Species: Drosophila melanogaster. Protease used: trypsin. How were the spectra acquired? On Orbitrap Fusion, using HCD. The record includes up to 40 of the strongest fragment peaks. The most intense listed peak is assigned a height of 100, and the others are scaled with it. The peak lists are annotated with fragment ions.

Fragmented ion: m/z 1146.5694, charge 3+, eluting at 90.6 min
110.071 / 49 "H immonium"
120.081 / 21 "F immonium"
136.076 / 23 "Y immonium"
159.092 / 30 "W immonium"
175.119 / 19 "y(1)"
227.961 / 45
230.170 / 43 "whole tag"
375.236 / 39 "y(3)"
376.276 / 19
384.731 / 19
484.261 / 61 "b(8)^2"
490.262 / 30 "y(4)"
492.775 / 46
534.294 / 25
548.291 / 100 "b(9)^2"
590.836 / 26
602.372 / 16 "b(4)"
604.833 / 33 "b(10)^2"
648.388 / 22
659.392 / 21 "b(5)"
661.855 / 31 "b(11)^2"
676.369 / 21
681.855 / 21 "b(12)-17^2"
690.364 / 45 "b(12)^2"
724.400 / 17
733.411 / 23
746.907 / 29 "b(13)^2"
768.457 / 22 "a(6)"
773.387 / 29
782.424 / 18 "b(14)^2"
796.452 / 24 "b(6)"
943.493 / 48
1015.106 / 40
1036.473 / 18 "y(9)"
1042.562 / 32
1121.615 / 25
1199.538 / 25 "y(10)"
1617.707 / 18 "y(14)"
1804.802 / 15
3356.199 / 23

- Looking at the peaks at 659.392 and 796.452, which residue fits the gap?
  Measured gap 137.060 versus residue mass 137.059: a match to histidine (H).

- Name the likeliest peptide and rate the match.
  (+229.16)-ITGTGHGNQINGIAAWGDFVYTC(+57.02)GIDDSLR (fairly confident, 90%)

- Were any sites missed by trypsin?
  It has none.